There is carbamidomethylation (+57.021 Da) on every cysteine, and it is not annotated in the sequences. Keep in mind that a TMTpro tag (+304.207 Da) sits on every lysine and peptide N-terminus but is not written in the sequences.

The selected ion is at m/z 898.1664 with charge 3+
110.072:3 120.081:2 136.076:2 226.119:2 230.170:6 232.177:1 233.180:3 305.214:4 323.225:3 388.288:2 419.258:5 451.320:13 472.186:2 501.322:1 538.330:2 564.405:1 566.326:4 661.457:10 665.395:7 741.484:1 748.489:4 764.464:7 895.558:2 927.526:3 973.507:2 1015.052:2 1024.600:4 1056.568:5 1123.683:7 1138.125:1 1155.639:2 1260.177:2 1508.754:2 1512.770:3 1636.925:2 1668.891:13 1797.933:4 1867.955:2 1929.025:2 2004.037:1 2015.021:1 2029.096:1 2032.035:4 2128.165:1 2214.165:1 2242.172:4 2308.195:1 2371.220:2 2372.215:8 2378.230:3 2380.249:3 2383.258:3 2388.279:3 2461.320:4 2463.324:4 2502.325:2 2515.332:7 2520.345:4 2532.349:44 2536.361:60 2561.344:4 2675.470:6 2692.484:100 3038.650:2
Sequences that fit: {"NFVVYEVLREDEFSPLK": 0.99}
PTMs: only the fixed ones
Elemental formula: C113[13C]14H196N24[15N]4O35
Calculated monoisotopic mass: 2691.4769 Da
Mass error: +0.2 ppm
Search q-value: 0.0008
Source protein: UDP-N-acetylhexosamine pyrophosphorylase (UAP1, A0A9F2W9V1)
Organism: Python bivittatus
Stretches of unproven order: L8-D11
Interpreted peaks:
451.320,y1
564.405,y2
661.457,y3
748.489,y4
895.558,y5
1024.600,y6
1636.925,y11
1929.025,y13
419.258,b1
566.326,b2
665.395,b3
764.464,b4
927.526,b5
1056.568,b6
1155.639,b7
1668.891,b11
1797.933,b12
2032.035,b14
2242.172,b16
2015.021,b14-NH3
538.330,a2
2004.037,a14
2214.165,a16
2692.484,precursor
120.081,imm(F)
136.076,imm(Y)
305.214,intact tag

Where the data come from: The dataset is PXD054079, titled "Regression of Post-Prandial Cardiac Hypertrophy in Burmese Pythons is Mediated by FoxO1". The sample under study is from Python bivittatus. Digested with trypsin. Measurements were performed with Q Exactive HF-X as the instrument. Processing: isotope clusters collapsed and converted to charge 1; other peaks left as measured.